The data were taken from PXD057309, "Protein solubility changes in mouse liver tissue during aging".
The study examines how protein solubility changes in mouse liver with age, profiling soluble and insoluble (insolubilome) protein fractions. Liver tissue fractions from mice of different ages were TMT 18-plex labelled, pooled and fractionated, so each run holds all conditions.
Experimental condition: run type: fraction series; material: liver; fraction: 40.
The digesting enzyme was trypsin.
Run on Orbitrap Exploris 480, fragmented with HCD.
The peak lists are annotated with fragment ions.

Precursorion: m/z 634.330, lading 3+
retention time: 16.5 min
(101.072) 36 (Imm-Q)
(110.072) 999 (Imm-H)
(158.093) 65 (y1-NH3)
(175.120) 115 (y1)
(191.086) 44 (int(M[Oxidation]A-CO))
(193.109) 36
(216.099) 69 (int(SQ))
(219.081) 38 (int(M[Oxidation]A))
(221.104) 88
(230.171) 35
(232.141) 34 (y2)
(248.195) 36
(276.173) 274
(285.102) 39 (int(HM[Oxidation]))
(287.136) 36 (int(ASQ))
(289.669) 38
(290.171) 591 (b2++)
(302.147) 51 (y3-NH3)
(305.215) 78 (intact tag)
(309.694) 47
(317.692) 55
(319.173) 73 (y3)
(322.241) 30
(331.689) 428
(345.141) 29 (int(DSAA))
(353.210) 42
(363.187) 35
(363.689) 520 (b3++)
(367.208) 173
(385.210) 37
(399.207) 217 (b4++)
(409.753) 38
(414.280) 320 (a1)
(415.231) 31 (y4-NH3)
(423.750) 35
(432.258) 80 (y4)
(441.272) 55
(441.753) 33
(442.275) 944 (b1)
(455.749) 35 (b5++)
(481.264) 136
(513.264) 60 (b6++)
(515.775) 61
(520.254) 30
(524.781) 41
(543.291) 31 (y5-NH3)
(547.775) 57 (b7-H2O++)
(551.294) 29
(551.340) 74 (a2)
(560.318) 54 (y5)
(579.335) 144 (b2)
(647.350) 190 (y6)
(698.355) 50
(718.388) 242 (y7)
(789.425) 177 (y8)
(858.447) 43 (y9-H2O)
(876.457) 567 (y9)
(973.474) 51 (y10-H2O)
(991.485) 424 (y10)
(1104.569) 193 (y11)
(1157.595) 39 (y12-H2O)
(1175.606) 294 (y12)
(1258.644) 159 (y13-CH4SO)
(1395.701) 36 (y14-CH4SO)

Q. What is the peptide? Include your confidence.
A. [TMTpro]-HHM[Oxidation]ALDSAASQLSGR, confident

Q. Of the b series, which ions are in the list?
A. b1, b2, b3, b4, b5 and b6.

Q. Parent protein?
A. Receptor expression-enhancing protein 6 (Reep6, Q9JM62), residues 147 to 161.

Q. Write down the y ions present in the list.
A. y1, y2, y3, y4, y5, y6, y7, y8, y9, y10, y11 and y12.